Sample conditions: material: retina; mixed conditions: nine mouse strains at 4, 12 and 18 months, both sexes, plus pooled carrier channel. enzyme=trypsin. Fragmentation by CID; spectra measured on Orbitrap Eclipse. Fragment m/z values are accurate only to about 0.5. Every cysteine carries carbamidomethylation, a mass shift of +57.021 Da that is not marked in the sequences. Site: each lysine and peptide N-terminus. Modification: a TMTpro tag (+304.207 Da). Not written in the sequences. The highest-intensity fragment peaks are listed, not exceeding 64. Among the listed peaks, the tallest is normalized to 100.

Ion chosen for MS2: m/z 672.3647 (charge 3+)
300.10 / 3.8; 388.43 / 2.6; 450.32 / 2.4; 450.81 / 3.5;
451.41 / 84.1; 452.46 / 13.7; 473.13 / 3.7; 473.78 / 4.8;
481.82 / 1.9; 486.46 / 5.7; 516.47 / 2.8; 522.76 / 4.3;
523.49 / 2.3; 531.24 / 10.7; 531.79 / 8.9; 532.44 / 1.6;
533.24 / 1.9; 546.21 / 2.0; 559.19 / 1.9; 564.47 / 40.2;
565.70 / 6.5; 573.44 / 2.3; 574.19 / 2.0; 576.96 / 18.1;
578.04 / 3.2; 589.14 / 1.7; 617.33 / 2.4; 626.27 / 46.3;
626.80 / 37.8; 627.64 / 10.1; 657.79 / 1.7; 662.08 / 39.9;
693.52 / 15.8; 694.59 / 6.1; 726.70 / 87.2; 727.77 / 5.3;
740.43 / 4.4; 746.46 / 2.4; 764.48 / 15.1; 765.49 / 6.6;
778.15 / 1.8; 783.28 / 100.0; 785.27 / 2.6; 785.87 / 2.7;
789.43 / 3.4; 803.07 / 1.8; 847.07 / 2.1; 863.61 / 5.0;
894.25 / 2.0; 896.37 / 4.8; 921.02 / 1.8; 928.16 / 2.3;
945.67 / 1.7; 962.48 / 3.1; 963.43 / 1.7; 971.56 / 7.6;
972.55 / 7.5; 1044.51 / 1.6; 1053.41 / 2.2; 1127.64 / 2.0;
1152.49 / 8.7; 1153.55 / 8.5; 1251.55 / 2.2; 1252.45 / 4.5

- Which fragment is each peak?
  b11++ at 783.28; b10++ at 726.70; y1 at 451.41; b8++ at 626.27; y2 at 564.47; b9++ at 662.08; b7++ at 576.96; y3 at 693.52; y4 at 764.48; y1 isotope at 452.46; b7 at 1152.49; y4 isotope at 765.49; y3 isotope at 694.59; y5 at 863.61; y11-H2O++ at 789.43; y4-H2O at 746.46; b8-H2O++ at 617.33; b8 at 1251.55; b6 at 1053.41

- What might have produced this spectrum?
  1. DLNMDCVVAEIK (prob. 0.99)